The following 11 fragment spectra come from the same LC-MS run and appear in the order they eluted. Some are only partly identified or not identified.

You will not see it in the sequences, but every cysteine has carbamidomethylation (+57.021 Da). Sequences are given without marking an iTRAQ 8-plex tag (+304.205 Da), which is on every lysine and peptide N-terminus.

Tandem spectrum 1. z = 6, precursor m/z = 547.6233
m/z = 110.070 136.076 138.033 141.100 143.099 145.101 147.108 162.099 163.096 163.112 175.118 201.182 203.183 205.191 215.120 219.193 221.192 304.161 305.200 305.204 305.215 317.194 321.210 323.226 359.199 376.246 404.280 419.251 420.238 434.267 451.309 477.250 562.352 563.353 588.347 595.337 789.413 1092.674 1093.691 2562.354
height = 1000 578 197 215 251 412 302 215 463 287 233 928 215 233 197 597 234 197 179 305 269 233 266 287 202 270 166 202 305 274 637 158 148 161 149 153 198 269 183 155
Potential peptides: {"VASASIQDLFNM[Oxidation]QATCKVFLDAAR": "weak, 60%"}
Measured neutral mass: 3279.696 Da
Interpreted peaks:
175.118 y1
305.215 intact tag
317.194 y3
404.280 b1
562.352 b3

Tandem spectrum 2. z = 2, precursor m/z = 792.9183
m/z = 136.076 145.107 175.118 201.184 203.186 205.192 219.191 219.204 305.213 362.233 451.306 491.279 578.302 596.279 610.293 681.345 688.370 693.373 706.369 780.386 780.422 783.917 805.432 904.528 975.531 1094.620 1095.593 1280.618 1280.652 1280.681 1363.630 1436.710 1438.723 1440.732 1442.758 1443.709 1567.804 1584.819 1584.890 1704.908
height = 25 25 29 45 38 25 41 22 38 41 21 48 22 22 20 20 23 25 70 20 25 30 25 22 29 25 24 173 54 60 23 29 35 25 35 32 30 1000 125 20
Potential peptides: {"GESQVVAGTNYR": "very strong, 99%"}
Modified residues: only the fixed ones; Molecular formula: C60[13C]7H109N20[15N]O23; Measured neutral mass: 1583.822 Da
Interpreted peaks:
136.076 immonium Y
175.118 y1
305.213 intact tag
362.233 b1
491.279 b2
578.302 b3
610.293 y5
681.345 y6
688.370 b4-H2O
706.369 b4
780.386 y7
783.917 p-H2O^2+
805.432 b5
975.531 b7
1584.819 p

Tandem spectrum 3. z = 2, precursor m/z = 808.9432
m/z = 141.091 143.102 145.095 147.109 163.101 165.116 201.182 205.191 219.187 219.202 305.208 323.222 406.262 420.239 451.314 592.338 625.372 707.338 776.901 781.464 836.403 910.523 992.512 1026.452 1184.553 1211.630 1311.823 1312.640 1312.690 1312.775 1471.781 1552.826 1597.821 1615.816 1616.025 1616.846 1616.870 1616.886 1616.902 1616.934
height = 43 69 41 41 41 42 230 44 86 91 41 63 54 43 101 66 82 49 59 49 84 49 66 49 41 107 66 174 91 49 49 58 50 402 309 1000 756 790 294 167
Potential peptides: {"TWDEGVSSK": "strong, 90%"}
Modified residues: only the fixed ones; Molecular formula: C57[13C]14H113N17[15N]2O23; Measured neutral mass: 1615.872 Da
Interpreted peaks:
406.262 b1
451.314 y1
592.338 b2
625.372 y3
781.464 y5
836.403 b4
910.523 y6
992.512 b6
1211.630 y8
1616.870 p

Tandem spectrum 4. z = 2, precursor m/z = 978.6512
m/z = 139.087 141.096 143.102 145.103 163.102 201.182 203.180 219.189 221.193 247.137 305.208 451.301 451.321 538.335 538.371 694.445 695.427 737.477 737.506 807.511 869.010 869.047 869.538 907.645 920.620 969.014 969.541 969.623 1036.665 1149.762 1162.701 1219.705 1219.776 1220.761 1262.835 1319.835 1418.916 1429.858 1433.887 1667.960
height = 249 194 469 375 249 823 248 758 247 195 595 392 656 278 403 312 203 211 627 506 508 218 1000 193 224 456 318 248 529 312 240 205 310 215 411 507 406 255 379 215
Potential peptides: {"KGIELLGVSK": "very strong, 99%"}
Modified residues: only the fixed ones; Molecular formula: C68[13C]21H158N21[15N]3O23; Measured neutral mass: 1955.288 Da
Interpreted peaks:
451.321 y1
694.445 y4
737.506 b1
807.511 y5
920.620 y6
969.623 p-H2O^2+
1036.665 b4
1149.762 b5
1219.776 y9
1262.835 b6
1319.835 b7
1418.916 b8

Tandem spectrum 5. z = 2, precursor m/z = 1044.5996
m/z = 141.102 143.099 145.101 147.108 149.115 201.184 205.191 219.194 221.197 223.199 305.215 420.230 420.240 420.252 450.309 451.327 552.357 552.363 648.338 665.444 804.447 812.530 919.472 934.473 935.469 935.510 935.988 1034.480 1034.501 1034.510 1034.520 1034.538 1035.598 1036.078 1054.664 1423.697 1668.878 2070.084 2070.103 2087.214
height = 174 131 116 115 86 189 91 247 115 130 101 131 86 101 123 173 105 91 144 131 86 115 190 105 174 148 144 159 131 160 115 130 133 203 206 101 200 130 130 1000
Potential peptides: {"DVERDDIEFITK": "very strong, 99%"}
Modified residues: only the fixed ones; Molecular formula: C78[13C]14H150N22[15N]2O30; Measured neutral mass: 2087.185 Da
Interpreted peaks:
420.240 b1
451.327 y1
552.363 y2
648.338 b3
665.444 y3
804.447 b4
812.530 y4
919.472 b5
1034.501 b6
1036.078 p-NH3^2+
1054.664 y6
1423.697 b9
1668.878 y11

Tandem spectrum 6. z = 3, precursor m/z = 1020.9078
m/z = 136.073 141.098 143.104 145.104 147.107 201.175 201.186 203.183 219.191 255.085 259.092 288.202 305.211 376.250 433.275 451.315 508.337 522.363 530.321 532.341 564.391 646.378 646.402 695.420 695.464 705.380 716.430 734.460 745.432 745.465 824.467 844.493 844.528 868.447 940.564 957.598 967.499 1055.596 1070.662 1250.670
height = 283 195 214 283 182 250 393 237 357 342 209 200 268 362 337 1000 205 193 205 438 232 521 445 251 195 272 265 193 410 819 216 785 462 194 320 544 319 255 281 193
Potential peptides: {"AGVNVVILDSSQGNSSYQLEMIK": "strong, 90%"}
Modified residues: only the fixed ones; Molecular formula: C119[13C]14H222N34[15N]2O43S; Measured neutral mass: 3059.702 Da
Interpreted peaks:
305.211 intact tag
376.250 b1
433.275 b2
451.315 y1
532.341 b3
564.391 y2
646.378 b4
745.465 b5
844.528 b6
940.564 b7-NH3
957.598 b7

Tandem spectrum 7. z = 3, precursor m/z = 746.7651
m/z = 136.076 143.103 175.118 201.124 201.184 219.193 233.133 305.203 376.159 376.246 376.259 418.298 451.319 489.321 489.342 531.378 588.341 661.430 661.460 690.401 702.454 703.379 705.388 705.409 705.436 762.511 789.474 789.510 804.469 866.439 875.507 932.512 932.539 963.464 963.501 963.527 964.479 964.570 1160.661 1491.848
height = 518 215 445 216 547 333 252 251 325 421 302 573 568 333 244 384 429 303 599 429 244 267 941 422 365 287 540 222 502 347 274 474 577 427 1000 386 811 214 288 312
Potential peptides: {"LIGNFNVADDITPIK": "strong, 90%"}
Modified residues: only the fixed ones; Molecular formula: C88[13C]14H168N24[15N]2O29; Measured neutral mass: 2237.273 Da
Interpreted peaks:
418.298 b1
451.319 y1
531.378 b2
661.460 y3
702.454 b4
762.511 y4
Further peaks fit a co-eluting peptide: ALSEVAGIDLPYDSVGAVR [z=3] - y1 175.118, y7 703.379, b4 705.409, y8 866.439, b7 932.539, y9 963.501, b9 1160.661

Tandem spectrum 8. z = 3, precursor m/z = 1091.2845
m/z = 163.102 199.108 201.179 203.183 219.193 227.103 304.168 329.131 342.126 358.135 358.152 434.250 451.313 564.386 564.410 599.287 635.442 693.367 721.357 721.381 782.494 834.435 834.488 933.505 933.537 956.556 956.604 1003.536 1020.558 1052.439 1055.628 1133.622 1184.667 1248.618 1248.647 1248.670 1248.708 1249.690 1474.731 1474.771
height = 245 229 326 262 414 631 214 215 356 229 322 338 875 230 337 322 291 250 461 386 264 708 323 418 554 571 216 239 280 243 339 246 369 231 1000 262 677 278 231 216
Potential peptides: {"ETGELVSLDPEMLQLQEVSSFALK": "very strong, 99%"}
Modified residues: only the fixed ones; Molecular formula: C131[13C]14H239N33[15N]2O47S; Measured neutral mass: 3270.832 Da
Interpreted peaks:
342.126 int(DPE)
434.250 b1
451.313 y1
564.410 y2
635.442 y3
693.367 a4
721.357 b4
782.494 y4
834.435 b5
933.505 b6
956.556 y6
1003.536 y15-H2O^2+
1020.558 b7
1055.628 y7
1133.622 b8
1184.667 y8
1248.670 b9
1474.771 b11

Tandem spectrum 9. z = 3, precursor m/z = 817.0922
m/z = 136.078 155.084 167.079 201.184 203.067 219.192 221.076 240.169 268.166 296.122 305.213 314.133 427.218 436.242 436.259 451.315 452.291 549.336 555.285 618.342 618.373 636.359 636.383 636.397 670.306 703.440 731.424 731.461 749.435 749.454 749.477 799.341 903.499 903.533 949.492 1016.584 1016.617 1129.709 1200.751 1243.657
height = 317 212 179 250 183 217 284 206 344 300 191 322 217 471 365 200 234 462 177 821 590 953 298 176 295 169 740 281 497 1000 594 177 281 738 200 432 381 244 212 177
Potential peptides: {"MLSIPGLIAPSELQDEMVDS": "strong, 90%"}
Modified residues: only the fixed ones; Molecular formula: C99[13C]7H177N24[15N]O36S2; Measured neutral mass: 2448.255 Da
Interpreted peaks:
203.067 y2-H2O
221.076 y2
268.166 int(IPG)
305.213 intact tag
427.218 int(PSEL)
436.259 b1
452.291 int(PGLIA)
549.336 b2
618.373 b3-H2O
636.359 b3
670.306 int(PSELQD)
731.461 b4-H2O
749.454 b4
903.533 b6
1016.617 b7
1129.709 b8
1200.751 b9

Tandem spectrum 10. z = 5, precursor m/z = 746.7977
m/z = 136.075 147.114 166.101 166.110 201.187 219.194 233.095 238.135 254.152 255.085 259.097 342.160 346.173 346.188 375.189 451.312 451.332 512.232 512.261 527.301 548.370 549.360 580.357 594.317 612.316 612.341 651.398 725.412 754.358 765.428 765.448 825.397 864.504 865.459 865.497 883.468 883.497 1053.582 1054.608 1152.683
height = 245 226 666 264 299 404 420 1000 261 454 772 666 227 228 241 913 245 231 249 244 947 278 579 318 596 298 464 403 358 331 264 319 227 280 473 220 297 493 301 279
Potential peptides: {"GYSIASLGVFPGVEELEAVVSNEDVVNAEK": "strong, 90%"}
Modified residues: only the fixed ones; Molecular formula: C152[13C]14H265N39[15N]2O55; Measured neutral mass: 3728.952 Da
Interpreted peaks:
136.075 immonium Y
254.152 int(PGV)
451.312 y1
512.232 int(PGVEE)
580.357 y2
594.317 b3-H2O
612.341 b3
651.398 y3
725.412 b4
765.448 y4
864.504 y5
865.459 b6-H2O
883.497 b6
1053.582 b8

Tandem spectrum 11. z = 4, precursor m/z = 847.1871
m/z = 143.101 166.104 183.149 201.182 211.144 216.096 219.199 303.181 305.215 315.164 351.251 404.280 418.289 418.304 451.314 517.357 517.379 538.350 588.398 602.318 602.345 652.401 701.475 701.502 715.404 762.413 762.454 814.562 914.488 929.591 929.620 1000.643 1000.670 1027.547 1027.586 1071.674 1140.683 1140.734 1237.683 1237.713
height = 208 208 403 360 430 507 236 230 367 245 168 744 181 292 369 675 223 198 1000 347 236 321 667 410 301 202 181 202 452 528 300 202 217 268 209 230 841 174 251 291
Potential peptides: {"LATDGFQEAIDM[Oxidation]LESLTLDSEAIGLEQR": "weak, 60%"}
Measured neutral mass: 3384.719 Da
Interpreted peaks:
303.181 y2
305.215 intact tag
418.304 b1
602.318 y5
715.404 y6
Further peaks fit a co-eluting peptide: VIALLDAASFPILFDNSK [z=3] - y2 538.350, b3 588.398, y5 914.488, b8 1071.674, y8 1237.713

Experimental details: The sample was taken from Arachis hypogaea. Conditions of this sample: run type: fraction series; material: shell; extract: high-pH reversed-phase peptide fraction; itraq channels: mixed treatment conditions. Digestion: trypsin. Instrument | TripleTOF 5600.